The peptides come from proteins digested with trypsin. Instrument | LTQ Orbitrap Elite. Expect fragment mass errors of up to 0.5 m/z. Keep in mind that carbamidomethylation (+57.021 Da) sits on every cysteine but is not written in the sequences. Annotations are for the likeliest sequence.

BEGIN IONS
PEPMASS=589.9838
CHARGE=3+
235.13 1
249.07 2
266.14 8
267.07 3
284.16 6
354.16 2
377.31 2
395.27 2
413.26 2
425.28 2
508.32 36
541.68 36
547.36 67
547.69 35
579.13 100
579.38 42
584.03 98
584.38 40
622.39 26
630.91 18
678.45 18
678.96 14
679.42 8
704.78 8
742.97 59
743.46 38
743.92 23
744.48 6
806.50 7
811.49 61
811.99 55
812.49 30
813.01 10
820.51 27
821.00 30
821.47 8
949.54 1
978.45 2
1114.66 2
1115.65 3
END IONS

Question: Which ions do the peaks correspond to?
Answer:
266.14,a2 or y2-H2O
284.16,y2
354.16,b6++
395.27,y3-H2O
413.26,y3
508.32,b4
541.68,b13+++
584.03,prec-H2O+++
630.91,y10++
678.45,b11++
742.97,b12++
806.50,y13++
811.49,b13++
820.51,b7
1114.66,y9-H2O
1115.65,y9-NH3

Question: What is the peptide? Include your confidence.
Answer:
#1 RHVDQALLREHEHK (99%)